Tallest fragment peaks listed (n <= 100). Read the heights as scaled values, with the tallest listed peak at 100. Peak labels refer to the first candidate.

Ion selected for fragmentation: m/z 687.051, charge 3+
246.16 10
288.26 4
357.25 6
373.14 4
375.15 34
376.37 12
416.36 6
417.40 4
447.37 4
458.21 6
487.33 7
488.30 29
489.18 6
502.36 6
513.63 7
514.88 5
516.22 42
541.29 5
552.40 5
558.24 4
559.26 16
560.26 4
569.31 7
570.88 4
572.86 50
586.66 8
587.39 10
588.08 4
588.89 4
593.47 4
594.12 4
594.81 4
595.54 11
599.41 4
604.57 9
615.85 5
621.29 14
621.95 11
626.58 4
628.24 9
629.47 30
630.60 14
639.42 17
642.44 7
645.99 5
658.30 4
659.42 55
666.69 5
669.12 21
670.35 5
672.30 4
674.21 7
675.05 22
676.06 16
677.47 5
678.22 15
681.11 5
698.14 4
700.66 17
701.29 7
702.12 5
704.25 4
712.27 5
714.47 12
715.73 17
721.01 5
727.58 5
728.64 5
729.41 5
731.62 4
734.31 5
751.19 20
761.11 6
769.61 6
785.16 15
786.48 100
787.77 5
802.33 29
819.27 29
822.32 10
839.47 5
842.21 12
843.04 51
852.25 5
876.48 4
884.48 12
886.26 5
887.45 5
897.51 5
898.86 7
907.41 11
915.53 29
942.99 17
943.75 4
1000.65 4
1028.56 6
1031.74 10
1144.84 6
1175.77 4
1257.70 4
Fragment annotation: 246.16 y2+ +AR; 375.15 y3+ +E; 488.30 y4+ +I; 559.26 y5+ +A; 802.33 y7+ +DQ; 915.53 y8+ +L; 458.21 y8++; 1028.56 y9+ +I; 514.88 y9++; 659.42 b4+; 884.48 b6+ +PQ; 516.22 b7++ +F; 572.86 b8++ +I; 1257.70 b9+ +L; 629.47 b9++; 751.19 b11++ +DQ; 786.48 b12++ +A; 843.04 b13++ +I; 907.41 b14++ +E; 942.99 b15++ +A; 541.29 y5-H2O+; 489.18 y4+ isotope
Candidate peptides:
1) [TMT6plex]-TTQVPQFILDQAIEAR, confident, 99%
Modified residues: a TMT 6/10/11-plex tag on the N-terminus
Elemental formula: C89[13C]4H152N23[15N]O28
Calculated monoisotopic mass: 2058.1312 Da
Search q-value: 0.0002
Protein: DExH-box ATP-dependent RNA helicase DExH7 (PAPYR_6124, A0ABQ8UID4)
Neutral mass: 2058.131 Da
Residues the ladder does not order: T1-V4, P5-Q6, D10-Q11

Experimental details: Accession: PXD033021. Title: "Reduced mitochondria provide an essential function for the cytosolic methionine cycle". Species: Paratrimastix pyriformis. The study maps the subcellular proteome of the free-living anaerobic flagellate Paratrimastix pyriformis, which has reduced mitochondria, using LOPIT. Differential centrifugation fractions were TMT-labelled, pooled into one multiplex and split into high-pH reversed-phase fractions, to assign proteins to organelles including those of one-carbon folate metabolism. Peptides were generated by digestion with trypsin. How were the spectra acquired? On Orbitrap Fusion, using CID. Low-resolution MS/MS; allow 0.5 m/z on fragment masses.